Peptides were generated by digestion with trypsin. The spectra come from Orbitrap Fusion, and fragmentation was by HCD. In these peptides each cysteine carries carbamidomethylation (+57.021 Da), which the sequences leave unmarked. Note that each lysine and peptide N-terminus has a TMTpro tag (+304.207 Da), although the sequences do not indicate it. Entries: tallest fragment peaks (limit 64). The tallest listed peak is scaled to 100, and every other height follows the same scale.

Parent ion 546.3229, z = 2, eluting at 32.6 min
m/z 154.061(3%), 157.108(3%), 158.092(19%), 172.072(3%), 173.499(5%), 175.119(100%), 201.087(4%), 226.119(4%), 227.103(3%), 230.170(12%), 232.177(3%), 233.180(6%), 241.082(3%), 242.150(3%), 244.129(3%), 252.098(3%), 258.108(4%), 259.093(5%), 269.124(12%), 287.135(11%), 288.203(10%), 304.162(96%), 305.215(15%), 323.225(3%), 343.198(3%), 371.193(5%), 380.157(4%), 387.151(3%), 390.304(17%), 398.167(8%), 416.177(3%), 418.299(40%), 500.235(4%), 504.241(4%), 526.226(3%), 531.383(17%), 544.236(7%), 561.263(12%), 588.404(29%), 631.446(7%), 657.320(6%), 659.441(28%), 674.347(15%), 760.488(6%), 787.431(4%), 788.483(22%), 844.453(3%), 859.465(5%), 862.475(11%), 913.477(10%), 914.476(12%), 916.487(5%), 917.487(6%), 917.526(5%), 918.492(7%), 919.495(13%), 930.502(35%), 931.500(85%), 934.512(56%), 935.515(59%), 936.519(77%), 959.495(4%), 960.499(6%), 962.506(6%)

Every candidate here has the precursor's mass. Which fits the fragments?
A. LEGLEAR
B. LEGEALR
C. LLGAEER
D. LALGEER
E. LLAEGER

It is C, LLGAEER. For the b and y ions, the match counts are 4 for A, 5 for B, 11 for C, 7 for D and 8 for E.

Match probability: 99%
Interpreted peaks:
m/z 175.119: y1
m/z 304.162: y2
m/z 418.299: b1
m/z 588.404: b3
m/z 659.441: b4
m/z 788.483: b5
m/z 158.092: y1-NH3
m/z 531.383: b2
m/z 390.304: a1
m/z 305.215: cleaved tag
m/z 674.347: y6
m/z 561.263: y5
m/z 287.135: y2-NH3
m/z 544.236: y5-NH3
m/z 631.446: a4
m/z 657.320: y6-NH3
m/z 760.488: a5
m/z 371.193: internal-LGAE
m/z 259.093: internal-EE
m/z 917.526: b6
m/z 258.108: internal-GAE
m/z 201.087: internal-AE
m/z 504.241: y4
m/z 241.082: internal-EE-H2O
m/z 242.150: internal-LGA
m/z 416.177: y3-NH3
m/z 387.151: internal-GAEE
m/z 157.108: y1-H2O